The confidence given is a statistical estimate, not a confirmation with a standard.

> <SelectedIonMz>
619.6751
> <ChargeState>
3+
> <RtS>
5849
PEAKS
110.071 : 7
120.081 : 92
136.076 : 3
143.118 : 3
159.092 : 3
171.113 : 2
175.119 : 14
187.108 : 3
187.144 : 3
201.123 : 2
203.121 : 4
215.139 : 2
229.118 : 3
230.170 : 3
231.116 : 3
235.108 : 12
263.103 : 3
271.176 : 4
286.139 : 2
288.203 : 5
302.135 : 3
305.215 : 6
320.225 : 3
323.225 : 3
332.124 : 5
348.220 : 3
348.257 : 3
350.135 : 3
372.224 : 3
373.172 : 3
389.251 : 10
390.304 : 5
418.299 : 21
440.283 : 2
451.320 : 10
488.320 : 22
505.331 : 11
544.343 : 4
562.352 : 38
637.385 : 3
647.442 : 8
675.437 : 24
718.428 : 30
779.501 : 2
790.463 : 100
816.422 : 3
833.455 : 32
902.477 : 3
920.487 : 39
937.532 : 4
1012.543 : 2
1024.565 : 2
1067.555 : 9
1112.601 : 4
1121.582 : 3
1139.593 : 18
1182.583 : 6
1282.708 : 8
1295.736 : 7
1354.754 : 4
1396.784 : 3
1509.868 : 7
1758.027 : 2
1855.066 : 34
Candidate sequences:
* [TMTpro]-ISGLDFSDVMVTIR [0.99]
Chemical formula: C76[13C]7H138N18[15N]2O25S; Calculated monoisotopic mass: 1856.0038 Da; Error: -0.2 ppm; Backbone bonds with an ion: 12 of 13; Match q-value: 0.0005; Precursor neutral mass: 1856.003 Da; Cleavage: one end was not made by the enzyme; Order taken from the database: V9-M10
Annotation:
b5: 790.463
immonium F: 120.081
y8: 920.487
b3: 562.352
y7: 833.455
y6: 718.428
b4: 675.437
y4: 488.320
b1: 418.299
b8: 1139.593
y1: 175.119
internal FS: 235.108
b2: 505.331
y3: 389.251
y9: 1067.555
a4: 647.442
tag ion: 305.215
y10: 1182.583
a1: 390.304
internal DFS-18: 332.124
y2: 288.203
b6: 937.532
b3-18: 544.343
y2-17: 271.176
internal VM-28: 203.121
internal SGLD: 373.172
y3-17: 372.224
internal TI-28: 187.144
b8-18: 1121.582
y8-18: 902.477
internal DF: 263.103
internal GL-28: 143.118
internal DFS: 350.135
internal SDV: 302.135
internal VM: 231.116
internal LD: 229.118
y7-17: 816.422
b7: 1024.565
internal VT: 201.123
internal TI: 215.139
internal GL: 171.113
internal GLD: 286.139

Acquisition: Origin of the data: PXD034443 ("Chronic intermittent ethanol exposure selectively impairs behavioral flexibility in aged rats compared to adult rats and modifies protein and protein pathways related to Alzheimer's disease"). Species sampled: Rattus norvegicus. Conditions of this sample: material: hippocampus; time: young adult (8 weeks old at start); tmt mix: ethanol gavage and water gavage rats; fraction: 10. The peptides result from digestion with trypsin. MS/MS acquired on Q Exactive HF.